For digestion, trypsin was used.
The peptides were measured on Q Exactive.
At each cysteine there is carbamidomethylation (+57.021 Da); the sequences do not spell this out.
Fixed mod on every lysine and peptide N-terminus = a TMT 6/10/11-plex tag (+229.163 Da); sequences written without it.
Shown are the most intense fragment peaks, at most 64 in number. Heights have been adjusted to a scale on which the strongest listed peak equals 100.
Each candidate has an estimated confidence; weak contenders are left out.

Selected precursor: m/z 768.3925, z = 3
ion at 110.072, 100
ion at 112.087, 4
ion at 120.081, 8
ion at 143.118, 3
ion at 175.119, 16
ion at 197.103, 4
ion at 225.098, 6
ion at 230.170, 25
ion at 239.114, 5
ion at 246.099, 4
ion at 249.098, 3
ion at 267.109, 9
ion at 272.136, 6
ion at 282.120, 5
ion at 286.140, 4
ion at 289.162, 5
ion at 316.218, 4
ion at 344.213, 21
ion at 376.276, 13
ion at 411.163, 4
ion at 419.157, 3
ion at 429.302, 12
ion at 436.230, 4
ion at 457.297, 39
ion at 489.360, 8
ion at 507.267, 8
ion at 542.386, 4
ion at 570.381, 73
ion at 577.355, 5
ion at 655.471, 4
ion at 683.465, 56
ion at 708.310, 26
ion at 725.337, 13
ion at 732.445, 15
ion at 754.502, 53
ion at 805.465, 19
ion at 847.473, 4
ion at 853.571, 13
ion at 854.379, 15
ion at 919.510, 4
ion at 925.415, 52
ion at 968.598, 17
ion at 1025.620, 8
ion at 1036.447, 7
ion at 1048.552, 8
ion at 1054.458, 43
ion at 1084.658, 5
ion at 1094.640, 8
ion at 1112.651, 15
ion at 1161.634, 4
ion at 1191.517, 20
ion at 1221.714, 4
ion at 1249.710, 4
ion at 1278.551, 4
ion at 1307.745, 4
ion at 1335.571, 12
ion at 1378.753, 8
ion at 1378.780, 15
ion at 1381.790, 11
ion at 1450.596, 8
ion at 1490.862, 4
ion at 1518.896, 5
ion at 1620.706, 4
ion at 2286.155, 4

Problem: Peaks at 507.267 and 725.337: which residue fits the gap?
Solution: Gap 218.070: tryptophan (W) with dioxidation, residue mass 218.069.

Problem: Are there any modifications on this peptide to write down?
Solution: Yes, list dioxidation on W14.

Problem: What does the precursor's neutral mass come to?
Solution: The neutral mass is 2302.156 Da, from (m/z − 1.00728) × 3.

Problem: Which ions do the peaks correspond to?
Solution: 110.072 imm. H, 112.087 imm. R-NH3, 120.081 imm. F, 175.119 y1, 197.103 internal SH-CO, 225.098 internal SH, 230.170 intact tag, 239.114 internal HE-CO, 249.098 internal HE-H2O, 267.109 internal HE, 272.136 y2-NH3, 282.120 internal GSH, 286.140 internal AVD, 289.162 y2, 316.218 a1, 344.213 b1, 411.163 internal GSHE, 419.157 internal AEW[Dioxidation], 429.302 a2, 436.230 y3, 457.297 b2, 507.267 y4, 542.386 a3, 570.381 b3, 655.471 a4, 683.465 b4, 708.310 y5-NH3, 725.337 y5, 754.502 b5, 853.571 b6, 854.379 y6, 925.415 y7, 968.598 b7, 1025.620 b8, 1036.447 y8-H2O, 1054.458 y8, 1084.658 a9, 1094.640 b9-H2O, 1112.651 b9, 1191.517 y9, 1221.714 a10, 1249.710 b10, 1278.551 y10, 1335.571 y11, 1378.753 b11, 1450.596 y12, 1620.706 y14

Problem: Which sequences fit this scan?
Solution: NILIAVDGSHEAEW[Dioxidation]AFNR [90%]

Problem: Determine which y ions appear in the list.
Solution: y1, y2, y3, y4, y5, y6, y7, y8, y9, y10, y11, y12 and y14.

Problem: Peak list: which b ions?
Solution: b1, b2, b3, b4, b5, b6, b7, b8, b9, b10 and b11.

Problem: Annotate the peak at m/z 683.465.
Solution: m/z 683.465 is b4: the first 4 residues (NILI), charge 1+.

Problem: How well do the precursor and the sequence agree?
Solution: Referenced to the computed m/z of 768.3921, the error is +0.5 ppm.